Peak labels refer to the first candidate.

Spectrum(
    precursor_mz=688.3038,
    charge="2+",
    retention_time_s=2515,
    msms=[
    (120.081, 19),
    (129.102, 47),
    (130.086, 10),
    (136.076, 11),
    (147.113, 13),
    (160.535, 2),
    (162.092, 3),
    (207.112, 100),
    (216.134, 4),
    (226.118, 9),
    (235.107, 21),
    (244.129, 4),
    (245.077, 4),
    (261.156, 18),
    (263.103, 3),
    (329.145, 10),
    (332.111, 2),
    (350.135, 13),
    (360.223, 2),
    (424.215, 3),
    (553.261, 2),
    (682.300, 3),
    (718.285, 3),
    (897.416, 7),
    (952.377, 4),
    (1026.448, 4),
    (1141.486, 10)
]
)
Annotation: 147.113 -> y1 +K, 261.156 -> y2 +N, 424.215 -> y3 +Y, 553.261 -> y4 +E, 682.300 -> y5 +E, 897.416 -> y7 +SK, 1141.486 -> y9 +DE, 235.107 -> b2 +SF, 350.135 -> b3 +D, 952.377 -> b8, 129.102 -> y1-H2O, 130.086 -> y1-NH3, 244.129 -> y2-NH3, 207.112 -> a2, 216.134 -> internal SK, 245.077 -> internal DE, 263.103 -> internal FD, 120.081 -> imm F, 136.076 -> imm Y
Peptide: SFDESKEEYNK [almost certain]
Mods: none
Monoisotopic mass: 1374.5939 Da
Matched intensity: 90%
Precursor neutral mass: 1374.593 Da
Order not shown by the fragments: S1-F2, S5-K6

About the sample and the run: The sample originates from Glycine max. Conditions of this sample: material: leaf; setting: growth chamber, vermiculite; time: 28 days after planting. The protease here was trypsin. Spectrometer: Q Exactive HF.